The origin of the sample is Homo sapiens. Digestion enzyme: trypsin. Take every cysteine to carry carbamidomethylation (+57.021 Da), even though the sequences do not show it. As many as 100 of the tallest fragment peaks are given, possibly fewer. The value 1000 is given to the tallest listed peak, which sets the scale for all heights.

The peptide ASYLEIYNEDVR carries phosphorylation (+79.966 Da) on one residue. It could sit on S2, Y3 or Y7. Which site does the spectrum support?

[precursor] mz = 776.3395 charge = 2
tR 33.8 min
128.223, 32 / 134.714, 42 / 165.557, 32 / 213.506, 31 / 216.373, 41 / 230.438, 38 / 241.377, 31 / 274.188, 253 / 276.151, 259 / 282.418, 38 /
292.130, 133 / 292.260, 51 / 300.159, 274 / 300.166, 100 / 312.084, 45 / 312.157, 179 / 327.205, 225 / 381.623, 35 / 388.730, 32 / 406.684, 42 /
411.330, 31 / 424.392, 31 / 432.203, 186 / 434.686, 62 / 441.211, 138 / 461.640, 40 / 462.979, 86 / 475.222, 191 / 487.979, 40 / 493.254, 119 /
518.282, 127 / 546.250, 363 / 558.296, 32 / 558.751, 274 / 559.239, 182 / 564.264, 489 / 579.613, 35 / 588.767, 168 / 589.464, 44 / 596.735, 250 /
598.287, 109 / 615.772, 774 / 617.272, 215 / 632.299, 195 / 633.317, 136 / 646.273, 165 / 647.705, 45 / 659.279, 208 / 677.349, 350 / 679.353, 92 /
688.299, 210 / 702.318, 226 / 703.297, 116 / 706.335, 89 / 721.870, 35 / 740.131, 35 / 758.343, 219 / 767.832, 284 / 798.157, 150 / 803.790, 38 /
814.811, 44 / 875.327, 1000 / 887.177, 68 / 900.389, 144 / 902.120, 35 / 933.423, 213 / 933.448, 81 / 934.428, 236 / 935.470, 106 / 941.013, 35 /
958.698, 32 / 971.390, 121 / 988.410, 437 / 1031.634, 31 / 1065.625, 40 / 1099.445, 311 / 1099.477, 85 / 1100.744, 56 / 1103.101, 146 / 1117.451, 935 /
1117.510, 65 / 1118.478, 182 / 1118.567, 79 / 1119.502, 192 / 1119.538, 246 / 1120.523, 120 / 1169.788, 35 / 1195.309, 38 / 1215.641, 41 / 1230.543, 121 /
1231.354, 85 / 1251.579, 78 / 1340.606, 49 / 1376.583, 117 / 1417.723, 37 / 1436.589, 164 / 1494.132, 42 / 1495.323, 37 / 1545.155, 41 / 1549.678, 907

With the modification at Y7, the peptide reads ASYLEIY[+79.9663]NEDVR. The evidence from y9^2 at 615.772, y6 at 875.327 and y8 at 1117.451 fits Y7 and not Y3. Fits Y7, not S2: y9^2 at 615.772, y6 at 875.327 and y8 at 1117.451.

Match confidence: 0.99
Annotation:
- 274.188: y2
- 632.299: y5
- 875.327: y6
- 988.410: y7
- 1117.451: y8
- 1230.543: y9
- 615.772: y9^2
- 564.264: b5
- 677.349: b6
- 971.390: y7-NH3
- 1099.445: y8-H2O
- 1376.583: y10-NH3
- 688.299: y10-H2O^2
- 546.250: b5-H2O
- 767.832: prec-NH3^2